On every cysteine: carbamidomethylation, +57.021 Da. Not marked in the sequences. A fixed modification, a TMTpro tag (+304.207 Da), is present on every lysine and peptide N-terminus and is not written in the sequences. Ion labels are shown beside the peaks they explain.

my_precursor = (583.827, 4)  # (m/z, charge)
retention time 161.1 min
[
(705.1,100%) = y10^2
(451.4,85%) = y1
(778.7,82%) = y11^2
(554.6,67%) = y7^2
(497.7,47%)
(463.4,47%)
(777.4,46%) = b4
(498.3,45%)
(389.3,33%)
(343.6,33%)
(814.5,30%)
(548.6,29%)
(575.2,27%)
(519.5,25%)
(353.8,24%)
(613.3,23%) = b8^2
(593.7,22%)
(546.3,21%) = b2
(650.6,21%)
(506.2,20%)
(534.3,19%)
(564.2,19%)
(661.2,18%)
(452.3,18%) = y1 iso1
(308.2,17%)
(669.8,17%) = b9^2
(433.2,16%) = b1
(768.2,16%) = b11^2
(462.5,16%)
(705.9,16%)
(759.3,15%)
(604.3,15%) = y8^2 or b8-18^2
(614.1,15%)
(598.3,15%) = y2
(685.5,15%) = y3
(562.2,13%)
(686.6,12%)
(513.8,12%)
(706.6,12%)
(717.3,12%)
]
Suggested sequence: QICAFSDVLPVLSM(+15.99)K
Confidence: 99%
Mods: oxidation on M14
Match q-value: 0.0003
Protein: Protein AAR2 homolog (AAR2, Q9Y312)

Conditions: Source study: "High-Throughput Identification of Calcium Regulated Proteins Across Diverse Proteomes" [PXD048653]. The sample was obtained from Homo sapiens. Sample details: strain: HEK293T; material: cell lysate, soluble fraction after heating; treatment: thermal gradient 42-62 °C (PISA); fraction: 3. The protease used was trypsin. Setup: Orbitrap Eclipse, CID. The fragment scans are low resolution (about ±0.5 m/z).